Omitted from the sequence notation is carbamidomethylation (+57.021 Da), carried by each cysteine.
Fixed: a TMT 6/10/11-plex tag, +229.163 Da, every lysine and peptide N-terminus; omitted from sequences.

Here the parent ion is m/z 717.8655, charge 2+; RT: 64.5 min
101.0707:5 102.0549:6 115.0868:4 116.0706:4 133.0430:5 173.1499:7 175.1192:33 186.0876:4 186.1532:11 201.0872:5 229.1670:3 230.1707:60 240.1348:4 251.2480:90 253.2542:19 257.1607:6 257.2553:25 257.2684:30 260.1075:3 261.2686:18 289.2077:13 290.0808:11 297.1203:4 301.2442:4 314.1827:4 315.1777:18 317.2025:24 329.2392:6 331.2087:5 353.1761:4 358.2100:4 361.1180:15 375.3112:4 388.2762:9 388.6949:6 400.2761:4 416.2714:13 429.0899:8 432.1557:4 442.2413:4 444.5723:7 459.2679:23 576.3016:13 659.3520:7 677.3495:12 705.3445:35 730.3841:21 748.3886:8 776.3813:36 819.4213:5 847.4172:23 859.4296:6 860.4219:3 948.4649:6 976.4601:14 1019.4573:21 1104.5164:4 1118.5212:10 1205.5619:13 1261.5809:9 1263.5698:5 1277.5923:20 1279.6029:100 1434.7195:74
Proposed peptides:
* SVCEAAEQGVR	confident, 99%
PTMs: only the fixed ones
Formula: C55[13C]4H100N17[15N]O21S
Calculated monoisotopic mass: 1433.7136 Da
Precursor mass error: +2.0 ppm
Share of listed intensity explained: 53%
Organism: Cyprinodon variegatus
Precursor neutral mass: 1433.716 Da
Peak identities: imm(Q) at 101.0707, imm(E) at 102.0549, imm(C(cam)) at 133.0430, y1 at 175.1192, tag ion at 230.1707, y2-NH3 at 257.1607, a1 at 289.2077, y3-NH3 at 314.1827, b1 at 317.2025, y3 at 331.2087, internal-CEA at 361.1180, a2 at 388.2762, b2 at 416.2714, internal-CEAA at 432.1557, y4-NH3 at 442.2413, y4 at 459.2679, b3 at 576.3016, y6 at 659.3520, a4 at 677.3495, b4 at 705.3445, y7 at 730.3841, a5 at 748.3886, b5 at 776.3813, a6 at 819.4213, b6 at 847.4172, y8 at 859.4296, a7 at 948.4649, b7 at 976.4601, y9 at 1019.4573, b8 at 1104.5164, y10 at 1118.5212, precursor at 1434.7195

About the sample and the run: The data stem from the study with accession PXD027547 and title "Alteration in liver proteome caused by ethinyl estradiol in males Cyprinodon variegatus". Sample from Cyprinodon variegatus. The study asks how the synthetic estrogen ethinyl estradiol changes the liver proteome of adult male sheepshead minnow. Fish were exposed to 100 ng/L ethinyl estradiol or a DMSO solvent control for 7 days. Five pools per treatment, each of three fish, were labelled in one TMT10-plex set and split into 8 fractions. Recorded for this sample: run type: fraction series; material: liver; sex: male; TMT mix: 5 ethinyl estradiol 100 ng/L pools and 5 solvent control (DMSO) pools; time: 7 days exposure. Proteolysis: trypsin. MS used: LTQ Orbitrap Elite.